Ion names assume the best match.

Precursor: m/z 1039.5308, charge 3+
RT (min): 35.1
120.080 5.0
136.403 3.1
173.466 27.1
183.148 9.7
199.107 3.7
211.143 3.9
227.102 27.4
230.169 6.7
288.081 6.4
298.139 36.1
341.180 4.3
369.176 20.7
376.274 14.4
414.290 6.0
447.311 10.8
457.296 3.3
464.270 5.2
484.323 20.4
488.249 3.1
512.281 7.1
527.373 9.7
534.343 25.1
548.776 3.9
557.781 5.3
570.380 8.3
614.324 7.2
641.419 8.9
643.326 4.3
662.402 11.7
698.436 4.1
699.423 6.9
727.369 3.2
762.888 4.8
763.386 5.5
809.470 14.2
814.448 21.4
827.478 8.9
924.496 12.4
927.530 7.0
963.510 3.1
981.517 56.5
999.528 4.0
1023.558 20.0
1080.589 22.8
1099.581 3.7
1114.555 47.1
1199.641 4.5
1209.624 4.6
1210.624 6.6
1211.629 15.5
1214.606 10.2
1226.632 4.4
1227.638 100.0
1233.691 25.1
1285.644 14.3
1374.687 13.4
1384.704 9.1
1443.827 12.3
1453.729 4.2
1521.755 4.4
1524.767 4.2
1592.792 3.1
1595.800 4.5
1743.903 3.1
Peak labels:
ion	m/z
imm F	120.080
int(LP-CO)	183.148
int(PE-CO)	199.107
int(LP)	211.143
int(PE)	227.102
tag ion	230.169
int(GDD)	288.081
int(PEA)	298.139
int(PEAA)	369.176
y1	376.274
b2	414.290
y2	447.311
b3	527.373
y3	534.343
b4	641.419
y4	662.402
b5	698.436
y5	809.470
b6	827.478
y6	924.496
y7-H2O	963.510
y7	981.517
b8	999.528
y8	1080.589
b9	1114.555
a10	1199.641
b10-H2O	1209.624
b10-H2O isotope	1210.624
y9	1211.629
b10	1227.638
y10	1374.687
b12	1453.729
y11	1521.755
b13	1524.767
y12	1592.792
b14	1595.800
Proposed peptide: (+229.16)-AILNGEGDDLPEAAFYMVGDFQSAK(+229.16)
Certainty: 90%
Matched intensity: 68%
Cleavages seen: 21 of 24
Organism: Chaetomium thermophilum
Neutral mass: 3115.571 Da
Stretches of unproven order: A1-I2, G7-D8, P11-E12
Likely interfering peptide: (+229.16)-NLIEDLGDDAVMGTPIPIPNVNDPVLR (3+), giving b2 457.296, y4 484.323, b3 570.380, b4 699.423, b5 814.448, b6 927.530, y9 1023.558, b8 1099.581, b9 1214.606, y11 1233.691, b10 1285.644, b11 1384.704, y13 1443.827

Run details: Organism of origin: Thermochaetoides thermophila. Sample conditions: strain: CGMCC 3.17990; material: mycelium; medium: CCM medium; time: 3 days growth; temperature: 30, 50 and 55 °C mixed in one TMT set; fraction: 16. Protease used: trypsin. Spectra were recorded on Q Exactive Plus using HCD fragmentation.